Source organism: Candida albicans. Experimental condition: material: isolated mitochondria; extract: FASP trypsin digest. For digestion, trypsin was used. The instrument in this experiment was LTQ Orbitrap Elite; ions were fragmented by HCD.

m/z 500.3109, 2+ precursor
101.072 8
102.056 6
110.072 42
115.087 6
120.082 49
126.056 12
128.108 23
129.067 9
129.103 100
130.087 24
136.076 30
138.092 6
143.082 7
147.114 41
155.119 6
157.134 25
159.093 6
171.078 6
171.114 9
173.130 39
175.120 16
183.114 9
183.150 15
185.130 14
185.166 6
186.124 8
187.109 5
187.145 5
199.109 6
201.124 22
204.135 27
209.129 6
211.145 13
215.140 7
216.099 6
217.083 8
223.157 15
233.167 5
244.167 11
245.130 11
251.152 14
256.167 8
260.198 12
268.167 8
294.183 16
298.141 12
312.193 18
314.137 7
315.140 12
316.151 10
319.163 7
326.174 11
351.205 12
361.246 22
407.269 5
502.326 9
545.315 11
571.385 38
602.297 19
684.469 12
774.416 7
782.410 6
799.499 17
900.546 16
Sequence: VTDLPITLK (confidence 99%)
Modifications: none; Calculated monoisotopic mass: 998.6012 Da; Precursor error: +6.0 ppm; Bond coverage: 7 of 8; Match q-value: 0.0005; Protein match: Aldehyde dehydrogenase (CAALFM_C100410CA, A0A1D8PC76); Protein positions: 112-120; Protein's organism: Candida albicans; Precursor neutral mass: 998.607 Da; Residues whose order the peaks leave open: P5-I6
Fragment annotation: {"129.103": "y1-18", "130.087": "y1-17", "147.114": "y1", "173.130": "a2", "183.114": "b2-18", "201.124": "b2", "260.198": "y2", "294.183": "int(PIT-18)", "298.141": "b3-18", "312.193": "int(PIT)", "316.151": "b3", "326.174": "int(DLP)", "361.246": "y3", "571.385": "y5", "684.469": "y6", "799.499": "y7", "900.546": "y8"}